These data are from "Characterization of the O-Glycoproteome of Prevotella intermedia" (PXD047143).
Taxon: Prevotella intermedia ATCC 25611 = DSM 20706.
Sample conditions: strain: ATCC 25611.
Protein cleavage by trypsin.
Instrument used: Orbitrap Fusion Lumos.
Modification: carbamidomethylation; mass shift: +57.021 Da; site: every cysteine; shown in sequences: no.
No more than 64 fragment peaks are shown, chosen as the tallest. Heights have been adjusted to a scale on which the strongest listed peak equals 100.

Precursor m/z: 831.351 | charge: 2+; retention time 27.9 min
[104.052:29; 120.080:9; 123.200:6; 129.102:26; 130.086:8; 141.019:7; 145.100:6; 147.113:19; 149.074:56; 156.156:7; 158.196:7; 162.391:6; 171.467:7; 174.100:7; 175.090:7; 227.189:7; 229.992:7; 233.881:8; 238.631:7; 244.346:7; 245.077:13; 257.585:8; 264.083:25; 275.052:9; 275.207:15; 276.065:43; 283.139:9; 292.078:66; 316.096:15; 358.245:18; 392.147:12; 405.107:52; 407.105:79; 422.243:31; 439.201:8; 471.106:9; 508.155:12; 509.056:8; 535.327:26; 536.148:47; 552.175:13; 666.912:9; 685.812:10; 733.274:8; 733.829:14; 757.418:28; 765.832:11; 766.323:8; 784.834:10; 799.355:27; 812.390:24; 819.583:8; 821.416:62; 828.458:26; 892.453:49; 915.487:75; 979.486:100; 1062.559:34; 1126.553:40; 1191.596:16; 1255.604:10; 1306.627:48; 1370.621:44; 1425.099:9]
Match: MCDEFSAGNDLM[Oxidation]KK [0.99]
Modified residues: oxidation on M12
Elemental formula: C67H108N18O25S3
Calculated mass: 1660.6895 Da
Explained intensity: 79%
Bonds covered: 11 of 13
Measured neutral mass: 1660.687 Da
Stretches of unproven order: G8-D10
Peak assignments:
- immonium M, 104.05
- immonium F, 120.08
- y1-18, 129.10
- y1-17, 130.09
- y1, 147.11
- int. DE, 245.08
- a2, 264.08
- y2, 275.21
- int. CD, 276.07
- b2, 292.08
- y3-64, 358.25
- int. DEF, 392.15
- int. CDE, 405.11
- b3, 407.11
- y3, 422.24
- a4, 508.16
- y4, 535.33
- b4, 536.15
- int. CDEF, 552.18
- y12^2, 685.81
- y13-64^2, 733.83
- y7-64, 757.42
- y13^2, 765.83
- parent-64^2, 799.36
- y7, 821.42
- y8-64, 828.46
- y8, 892.45
- y9-64, 915.49
- y9, 979.49
- y10-64, 1062.56
- y10, 1126.55
- y11-64, 1191.60
- y11, 1255.60
- y12-64, 1306.63
- y12, 1370.62